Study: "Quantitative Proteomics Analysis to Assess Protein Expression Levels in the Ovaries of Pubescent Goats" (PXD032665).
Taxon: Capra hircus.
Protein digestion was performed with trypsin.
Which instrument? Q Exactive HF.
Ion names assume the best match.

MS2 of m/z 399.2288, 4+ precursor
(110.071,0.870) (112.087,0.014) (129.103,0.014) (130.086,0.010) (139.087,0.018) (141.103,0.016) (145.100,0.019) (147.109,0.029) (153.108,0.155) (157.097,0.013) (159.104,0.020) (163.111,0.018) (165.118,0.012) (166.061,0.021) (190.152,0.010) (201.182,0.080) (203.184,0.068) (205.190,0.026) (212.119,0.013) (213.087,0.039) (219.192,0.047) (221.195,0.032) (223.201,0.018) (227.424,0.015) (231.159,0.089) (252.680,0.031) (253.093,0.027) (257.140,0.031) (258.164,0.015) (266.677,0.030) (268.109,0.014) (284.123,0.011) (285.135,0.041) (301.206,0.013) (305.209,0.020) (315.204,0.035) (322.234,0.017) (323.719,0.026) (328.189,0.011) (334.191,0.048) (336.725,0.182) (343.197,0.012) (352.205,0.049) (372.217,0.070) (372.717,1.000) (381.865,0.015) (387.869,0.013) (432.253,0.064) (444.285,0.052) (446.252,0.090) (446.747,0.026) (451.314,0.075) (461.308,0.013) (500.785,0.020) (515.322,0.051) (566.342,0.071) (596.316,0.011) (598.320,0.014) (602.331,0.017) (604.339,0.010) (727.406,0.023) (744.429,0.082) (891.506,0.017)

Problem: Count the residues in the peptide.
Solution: Length: 8 residues.

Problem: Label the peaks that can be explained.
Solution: 451.314 (y(1)) | 566.342 (y(2)) | 352.205 (y(3)(2+)) | 461.308 (b(1)) | 231.159 (b(1)(2+)) | 266.677 (b(2)(2+)) | 315.204 (b(3)(2+)) | 744.429 (b(4)) | 372.717 (b(4)(2+)) | 891.506 (b(5)) | 446.252 (b(5)(2+)) | 381.865 (b(7)(3+)) | 343.197 (y(3)-H2O(2+)) | 515.322 (b(2)-NH3) | 258.164 (b(2)-NH3(2+)) | 727.406 (b(4)-NH3) | 213.087 (PD internal) | 253.093 (HD internal) | 257.140 (FH-CO internal) | 284.123 (APD internal) | 285.135 (FH internal) | 110.071 (immonium H) | 112.087 (immonium R-NH3) | 305.209 (intact tag)

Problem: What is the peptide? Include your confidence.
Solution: (+304.21)-RAPDFHDK(+304.21) [confident, 99%]